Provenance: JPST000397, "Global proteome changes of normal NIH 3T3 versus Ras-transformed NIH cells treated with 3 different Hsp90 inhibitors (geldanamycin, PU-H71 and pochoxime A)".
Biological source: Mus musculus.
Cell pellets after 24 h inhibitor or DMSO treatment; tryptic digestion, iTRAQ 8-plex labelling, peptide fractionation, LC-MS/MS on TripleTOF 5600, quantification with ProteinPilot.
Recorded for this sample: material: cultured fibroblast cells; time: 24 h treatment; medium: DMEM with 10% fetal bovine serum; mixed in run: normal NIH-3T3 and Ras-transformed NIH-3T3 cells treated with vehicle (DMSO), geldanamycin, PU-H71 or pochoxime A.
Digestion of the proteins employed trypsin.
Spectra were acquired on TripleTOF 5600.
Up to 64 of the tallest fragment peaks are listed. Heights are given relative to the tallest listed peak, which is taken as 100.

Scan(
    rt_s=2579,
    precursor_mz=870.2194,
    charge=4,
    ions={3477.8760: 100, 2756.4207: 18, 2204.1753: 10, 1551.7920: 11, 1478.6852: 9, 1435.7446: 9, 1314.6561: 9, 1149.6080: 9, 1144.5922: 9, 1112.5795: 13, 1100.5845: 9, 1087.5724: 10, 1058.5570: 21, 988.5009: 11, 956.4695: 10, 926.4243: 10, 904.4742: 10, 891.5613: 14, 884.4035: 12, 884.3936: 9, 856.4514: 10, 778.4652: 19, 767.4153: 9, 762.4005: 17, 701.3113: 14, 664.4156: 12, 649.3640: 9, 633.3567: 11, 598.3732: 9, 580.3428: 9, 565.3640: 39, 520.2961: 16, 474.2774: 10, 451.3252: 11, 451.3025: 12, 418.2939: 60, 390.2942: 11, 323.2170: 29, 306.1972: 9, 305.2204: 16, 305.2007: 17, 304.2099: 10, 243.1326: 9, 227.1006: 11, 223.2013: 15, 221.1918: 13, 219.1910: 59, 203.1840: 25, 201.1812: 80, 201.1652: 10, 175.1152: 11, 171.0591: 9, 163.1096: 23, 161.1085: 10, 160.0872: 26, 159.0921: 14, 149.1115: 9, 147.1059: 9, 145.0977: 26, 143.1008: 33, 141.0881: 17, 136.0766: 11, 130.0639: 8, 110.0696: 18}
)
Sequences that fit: {"[+304.2054]-IFVGGIK[+304.2054]EDTEEYNLRDYFEK[+304.2054]": "90%"}
PTMs: an iTRAQ 8-plex tag on the N-terminus, an iTRAQ 8-plex tag on K7 and an iTRAQ 8-plex tag on K21 | Chemical formula: C138[13C]21H245N36[15N]3O47 | Calculated mass: 3476.8596 Da | Error: -3.2 ppm | Explained intensity: 28% | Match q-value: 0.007 | Order not fixed by the main ion series: V3-G5, K7-E12, Y13-N14, L15-E20
Identified fragments: Imm-Y at 136.0766 | a_1 at 390.2942 | b_1 at 418.2939 | y_1 at 451.3252 | b_2 at 565.3640 | y_9-H2O 2+ at 767.4153 | b_5 at 778.4652 | b_6 at 891.5613 | y_5-NH3 at 988.5009 | y_6-NH3 at 1144.5922 | y_9 at 1551.7920 | b_14 at 2204.1753 | p at 3477.8760